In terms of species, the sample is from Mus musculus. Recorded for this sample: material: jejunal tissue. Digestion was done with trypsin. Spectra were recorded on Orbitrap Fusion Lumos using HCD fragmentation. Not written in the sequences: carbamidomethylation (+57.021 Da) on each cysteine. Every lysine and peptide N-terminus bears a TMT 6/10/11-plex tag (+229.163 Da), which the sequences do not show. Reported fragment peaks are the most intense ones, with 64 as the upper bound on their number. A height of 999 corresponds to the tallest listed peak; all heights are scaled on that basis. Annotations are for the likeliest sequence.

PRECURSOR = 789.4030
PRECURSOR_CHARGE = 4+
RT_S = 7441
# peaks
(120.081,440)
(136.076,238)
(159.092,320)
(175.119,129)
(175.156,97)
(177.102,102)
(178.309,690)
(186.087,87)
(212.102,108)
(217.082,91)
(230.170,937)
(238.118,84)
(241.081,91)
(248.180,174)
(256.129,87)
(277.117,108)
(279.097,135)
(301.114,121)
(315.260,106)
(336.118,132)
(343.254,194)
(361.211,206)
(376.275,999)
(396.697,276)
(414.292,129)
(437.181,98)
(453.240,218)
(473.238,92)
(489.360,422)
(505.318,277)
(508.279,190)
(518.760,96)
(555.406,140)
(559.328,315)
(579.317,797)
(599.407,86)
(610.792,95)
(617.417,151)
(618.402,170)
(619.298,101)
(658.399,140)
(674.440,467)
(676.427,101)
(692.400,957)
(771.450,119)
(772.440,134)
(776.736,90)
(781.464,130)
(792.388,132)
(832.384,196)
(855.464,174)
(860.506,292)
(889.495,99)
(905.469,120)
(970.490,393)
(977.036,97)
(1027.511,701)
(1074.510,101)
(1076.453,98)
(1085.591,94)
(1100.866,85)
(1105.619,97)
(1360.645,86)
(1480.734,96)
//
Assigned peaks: y1 (376.275), y2 (505.318), y3 (618.402), y4 (781.464), b4 (792.388), b4^2 (396.697), b5 (905.469), b5^2 (453.240), b6^2 (518.760), b8^2 (619.298), internal PGT-H2O (238.118), internal PGT (256.129), imm. F (120.081), imm. Y (136.076), imm. W (159.092), intact tag (230.170)
What it could be: {"YHFDLMNSINPLPGTWEEYLEK": "fairly confident, 90%"}
Mods: only the fixed ones
Calculated monoisotopic mass: 3153.5887 Da
Mass error: -1.8 ppm
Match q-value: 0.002
Source protein: Sulfotransferase 1B1 (Sult1b1, Q9QWG7)
Neutral mass: 3153.583 Da